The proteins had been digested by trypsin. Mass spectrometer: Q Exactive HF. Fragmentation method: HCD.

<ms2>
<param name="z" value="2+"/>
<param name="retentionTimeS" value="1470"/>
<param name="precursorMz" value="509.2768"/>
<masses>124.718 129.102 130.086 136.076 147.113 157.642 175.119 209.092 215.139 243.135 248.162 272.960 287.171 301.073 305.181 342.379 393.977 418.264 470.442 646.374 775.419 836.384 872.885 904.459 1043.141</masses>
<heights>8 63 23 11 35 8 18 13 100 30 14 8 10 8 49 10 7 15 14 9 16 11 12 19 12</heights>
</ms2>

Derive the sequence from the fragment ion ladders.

A precursor at m/z 509.2768 with charge 2+ means a neutral mass of 1016.539 Da.

From a start of water plus a proton (19.018), the y ions read from the C-terminal end:
y1 147.113: +128.095 = K
y2 248.162: +101.049 = T
y3 305.181: +57.019 = G
y4 418.264: +113.083 = L/I
y6 646.374: +228.110 = a gap that could be D + L/I, or E + V, or M + P
y7 775.419: +129.045 = E
y8 904.459: +129.040 = E
MH+ minus the last y ion: 113.09 = L/I

That gives LEE[228.110]LGTK; these steps do not settle the rest. I and L are not distinguished.

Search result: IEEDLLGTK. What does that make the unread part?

- DL: calculated 228.111, observed 228.110
Calculated mass 1016.539 Da; observed 1016.539 Da.

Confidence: 0.99
Labelled peaks:
147.113	y(1)
248.162	y(2)
305.181	y(3)
418.264	y(4)
646.374	y(6)
775.419	y(7)
904.459	y(8)
243.135	b(2)
129.102	y(1)-18
130.086	y(1)-17
287.171	y(3)-18
215.139	a(2)